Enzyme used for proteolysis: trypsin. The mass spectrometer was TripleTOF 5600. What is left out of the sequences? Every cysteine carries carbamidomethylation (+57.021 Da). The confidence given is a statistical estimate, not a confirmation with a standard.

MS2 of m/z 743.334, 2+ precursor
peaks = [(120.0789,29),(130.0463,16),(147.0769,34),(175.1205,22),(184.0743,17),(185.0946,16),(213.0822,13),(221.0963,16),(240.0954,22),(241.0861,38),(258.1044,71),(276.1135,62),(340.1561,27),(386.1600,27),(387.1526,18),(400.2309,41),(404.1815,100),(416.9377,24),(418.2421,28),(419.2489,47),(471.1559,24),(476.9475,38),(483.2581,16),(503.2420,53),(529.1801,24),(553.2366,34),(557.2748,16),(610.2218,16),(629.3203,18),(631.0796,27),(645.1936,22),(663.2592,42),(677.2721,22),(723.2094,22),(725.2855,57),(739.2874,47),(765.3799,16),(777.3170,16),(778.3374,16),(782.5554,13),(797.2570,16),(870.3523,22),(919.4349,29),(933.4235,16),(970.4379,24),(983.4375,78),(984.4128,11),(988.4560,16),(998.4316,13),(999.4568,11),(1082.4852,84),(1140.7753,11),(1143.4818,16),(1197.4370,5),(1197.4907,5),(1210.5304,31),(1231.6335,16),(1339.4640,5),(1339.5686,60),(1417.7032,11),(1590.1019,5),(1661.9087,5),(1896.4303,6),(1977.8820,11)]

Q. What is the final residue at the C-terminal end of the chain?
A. Glutamine, Q.

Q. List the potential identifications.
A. LM[+15.9949]EYGEMLVQEQ, 99%

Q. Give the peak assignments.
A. 147.0769 is y1, 276.1135 is y2, 404.1815 is y3, 503.2420 is y4, 933.4235 is y8, 553.2366 is b4, 739.2874 is b6, 870.3523 is b7, 983.4375 is b8, 1082.4852 is b9, 1210.5304 is b10, 1339.5686 is b11, 258.1044 is y2-H2O, 386.1600 is y3-H2O, 387.1526 is y3-NH3

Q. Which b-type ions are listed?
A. b4, b6, b7, b8, b9, b10 and b11.

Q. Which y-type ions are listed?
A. y1, y2, y3, y4 and y8.

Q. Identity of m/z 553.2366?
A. For m/z 553.2366, the assignment is b4: the first 4 residues (LMEY), charge 1+.